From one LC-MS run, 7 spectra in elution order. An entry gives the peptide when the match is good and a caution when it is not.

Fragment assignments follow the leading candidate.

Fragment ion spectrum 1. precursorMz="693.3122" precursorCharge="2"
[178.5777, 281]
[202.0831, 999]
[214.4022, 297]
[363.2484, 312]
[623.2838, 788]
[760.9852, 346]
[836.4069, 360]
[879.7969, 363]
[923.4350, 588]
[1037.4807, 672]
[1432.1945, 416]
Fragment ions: 202.08: b2, 623.28: y5, 836.41: y7, 923.44: y8, 1037.48: y9
Best hit: SNFNSNVYNGNR
How sure: 0.90
Formula: C57H84N20O21
Termini: one end was not made by the enzyme

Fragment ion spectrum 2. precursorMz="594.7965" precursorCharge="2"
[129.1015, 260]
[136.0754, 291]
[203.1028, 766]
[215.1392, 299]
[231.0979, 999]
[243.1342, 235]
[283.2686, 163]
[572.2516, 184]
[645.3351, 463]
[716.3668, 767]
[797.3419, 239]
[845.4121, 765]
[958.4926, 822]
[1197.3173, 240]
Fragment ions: 203.10: a2, 215.14: EI-CO internal, 231.10: b2, 243.13: EI internal, 645.34: y5, 716.37: y6, 845.41: y7, 958.49: y8
Best hit: TEIEANNIER
How sure: 0.90
Formula: C48H81N15O20
Termini: one end was not made by the enzyme

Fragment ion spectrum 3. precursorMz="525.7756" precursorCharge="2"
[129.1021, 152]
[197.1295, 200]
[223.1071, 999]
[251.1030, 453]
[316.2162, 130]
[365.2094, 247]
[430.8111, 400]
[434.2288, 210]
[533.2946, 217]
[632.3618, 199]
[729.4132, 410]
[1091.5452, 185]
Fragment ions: 129.10: y1-H2O, 197.13: PV internal, 223.11: a2, 251.10: b2, 365.21: y7²⁺, 434.23: y4, 533.29: y5, 632.36: y6, 729.41: y7
Best hit: SYAPVVSAEK
How sure: 0.99
Formula: C47H75N11O16
Termini: one end was not made by the enzyme

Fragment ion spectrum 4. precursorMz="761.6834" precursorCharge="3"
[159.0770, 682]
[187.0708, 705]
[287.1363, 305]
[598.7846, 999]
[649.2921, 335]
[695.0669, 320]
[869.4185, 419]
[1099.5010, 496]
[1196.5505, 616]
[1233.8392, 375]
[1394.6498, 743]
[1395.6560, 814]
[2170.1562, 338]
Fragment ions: 159.08: a2, 187.07: b2, 287.14: TGQ internal, 598.78: y12²⁺, 869.42: y9, 1099.50: y11, 1196.55: y12, 1394.65: y14, 1395.66: y14+i
Best hit: DAESSTGQIPTPTESSHGISD[-18.0106]GK
How sure: 0.15
Lower-ranked matches: DAESSTGQIPTPTES[-18.0106]SHGISDGK (0.05); DAESSTGQIPTPTESS[-18.0106]HGISDGK (0.05); DAESSTGQIPTPTESSHGIS[-18.0106]DGK (0.05)
Positional isomers that this scan does not fully resolve.

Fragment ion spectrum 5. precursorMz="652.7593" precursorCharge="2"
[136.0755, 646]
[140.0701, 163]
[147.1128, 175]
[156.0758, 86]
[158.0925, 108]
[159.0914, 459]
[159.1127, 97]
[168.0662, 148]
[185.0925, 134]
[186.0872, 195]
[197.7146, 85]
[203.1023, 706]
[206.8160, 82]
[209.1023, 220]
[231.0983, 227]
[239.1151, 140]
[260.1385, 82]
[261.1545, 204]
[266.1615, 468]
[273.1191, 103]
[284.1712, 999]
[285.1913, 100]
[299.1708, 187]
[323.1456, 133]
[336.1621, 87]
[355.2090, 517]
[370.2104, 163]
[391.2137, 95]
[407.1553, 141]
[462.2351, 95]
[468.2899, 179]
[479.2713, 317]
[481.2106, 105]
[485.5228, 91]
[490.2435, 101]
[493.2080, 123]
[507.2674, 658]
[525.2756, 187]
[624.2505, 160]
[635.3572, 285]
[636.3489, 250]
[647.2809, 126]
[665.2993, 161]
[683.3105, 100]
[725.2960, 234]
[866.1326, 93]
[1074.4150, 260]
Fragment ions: 147.11: y1, 203.10: a2, 231.10: b2, 261.15: y2, 493.21: y4, 624.25: y5, 725.30: y6, 1074.42: y9
Best hit: TEDSFTMCENK
How sure: 0.99
Formula: C52H81N13O22S2

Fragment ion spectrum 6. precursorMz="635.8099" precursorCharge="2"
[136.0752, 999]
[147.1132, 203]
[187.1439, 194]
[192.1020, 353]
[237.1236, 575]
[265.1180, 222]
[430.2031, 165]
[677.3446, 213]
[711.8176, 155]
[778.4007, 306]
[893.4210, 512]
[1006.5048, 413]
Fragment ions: 136.08: immonium Y, 147.11: y1, 237.12: a2, 265.12: b2, 677.34: y6, 778.40: y7, 893.42: y8, 1006.50: y9
Best hit: YTIDTSDLTNK
How sure: 0.99
Formula: C54H87N13O22
Termini: one end was not made by the enzyme

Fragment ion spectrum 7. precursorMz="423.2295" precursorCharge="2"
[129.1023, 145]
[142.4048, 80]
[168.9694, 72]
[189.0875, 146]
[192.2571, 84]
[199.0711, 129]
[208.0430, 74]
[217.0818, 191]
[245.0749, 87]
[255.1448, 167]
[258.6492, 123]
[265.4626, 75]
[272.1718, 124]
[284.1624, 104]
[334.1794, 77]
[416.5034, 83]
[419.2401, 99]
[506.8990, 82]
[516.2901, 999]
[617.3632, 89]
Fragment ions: 189.09: a2, 199.07: b2-H2O, 217.08: b2, 255.14: y2-NH3, 258.65: y4²⁺, 272.17: y2, 419.24: y3, 516.29: y4
Best hit: ESLPFPR
How sure: 0.75

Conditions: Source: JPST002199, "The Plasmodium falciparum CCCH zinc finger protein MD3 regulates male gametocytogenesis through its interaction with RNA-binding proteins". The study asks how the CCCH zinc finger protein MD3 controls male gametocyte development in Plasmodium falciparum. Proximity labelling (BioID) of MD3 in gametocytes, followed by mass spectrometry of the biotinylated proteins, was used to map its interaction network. Conditions of this sample: organism: Plasmodium falciparum. Digestion enzyme: trypsin. Ion dissociation was performed by HCD.